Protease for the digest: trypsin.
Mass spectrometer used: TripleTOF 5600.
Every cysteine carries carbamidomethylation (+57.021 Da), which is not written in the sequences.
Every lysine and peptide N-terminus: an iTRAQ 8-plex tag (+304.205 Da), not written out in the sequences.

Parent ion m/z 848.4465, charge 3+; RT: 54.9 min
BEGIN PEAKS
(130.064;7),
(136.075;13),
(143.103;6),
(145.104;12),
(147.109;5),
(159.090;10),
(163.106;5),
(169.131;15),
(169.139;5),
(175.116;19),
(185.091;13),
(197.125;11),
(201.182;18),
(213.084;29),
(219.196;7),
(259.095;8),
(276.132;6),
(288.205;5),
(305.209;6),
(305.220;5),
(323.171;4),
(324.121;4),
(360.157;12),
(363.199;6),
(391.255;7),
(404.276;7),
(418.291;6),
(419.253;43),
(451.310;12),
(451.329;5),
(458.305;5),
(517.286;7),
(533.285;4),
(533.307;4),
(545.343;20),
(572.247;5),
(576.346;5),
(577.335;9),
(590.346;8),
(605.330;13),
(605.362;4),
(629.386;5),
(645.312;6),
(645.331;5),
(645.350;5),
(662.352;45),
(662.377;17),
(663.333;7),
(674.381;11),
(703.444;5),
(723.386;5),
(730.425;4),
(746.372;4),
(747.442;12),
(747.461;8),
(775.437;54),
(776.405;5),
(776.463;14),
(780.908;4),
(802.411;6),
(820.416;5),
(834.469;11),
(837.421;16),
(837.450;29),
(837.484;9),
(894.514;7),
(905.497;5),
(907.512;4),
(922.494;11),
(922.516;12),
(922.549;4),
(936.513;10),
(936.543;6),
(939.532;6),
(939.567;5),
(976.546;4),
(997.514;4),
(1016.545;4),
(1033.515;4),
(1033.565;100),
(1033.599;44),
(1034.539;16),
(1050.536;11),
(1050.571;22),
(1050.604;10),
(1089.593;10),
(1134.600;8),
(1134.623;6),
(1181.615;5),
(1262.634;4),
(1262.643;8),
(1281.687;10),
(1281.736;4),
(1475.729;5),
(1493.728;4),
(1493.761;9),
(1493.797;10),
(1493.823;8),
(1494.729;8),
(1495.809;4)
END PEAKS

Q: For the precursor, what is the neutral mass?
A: Using (m/z − 1.00728) × 3, the mass is 2542.318 Da.

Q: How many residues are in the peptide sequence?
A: Length: 19 residues.

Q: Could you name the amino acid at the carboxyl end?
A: It is arginine (R).

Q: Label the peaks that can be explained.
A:
| m/z | ion |
|---|---|
| 175.116 | y1 |
| 288.205 | y2 |
| 458.305 | y4 |
| 545.343 | y5 |
| 674.381 | y6 |
| 837.450 | y7 |
| 936.513 | y8 |
| 1033.565 | y9 |
| 517.286 | y9++ |
| 1134.623 | y10 |
| 1281.687 | y11 |
| 1493.761 | y13 |
| 419.253 | b1 |
| 605.330 | b2 |
| 662.352 | b3 |
| 775.437 | b4 |
| 922.516 | b5 |
| 1050.571 | b6 |
| 1262.643 | b8 |
| 820.416 | y7-NH3 |
| 1016.545 | y9-NH3 |
| 1475.729 | y13-H2O |
| 802.411 | y14-H2O++ |
| 645.331 | b3-NH3 |
| 905.497 | b5-NH3 |
| 1493.728 | b10-NH3 |
| 391.255 | a1 |
| 577.335 | a2 |
| 747.442 | a4 |
| 894.514 | a5 |
| 276.132 | int(FQ) |
| 360.157 | int(PDF) |
| 136.075 | imm. Y |
| 159.090 | imm. W |

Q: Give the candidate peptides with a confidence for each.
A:
1. NWGLFQPDFTPVYESGILR, 0.99
Probable co-eluting peptide: LGDLMAATNNFSAENVLISTR (3+), giving y3 363.199, b3 590.346, b5 834.469, b7 976.546, y10 1089.593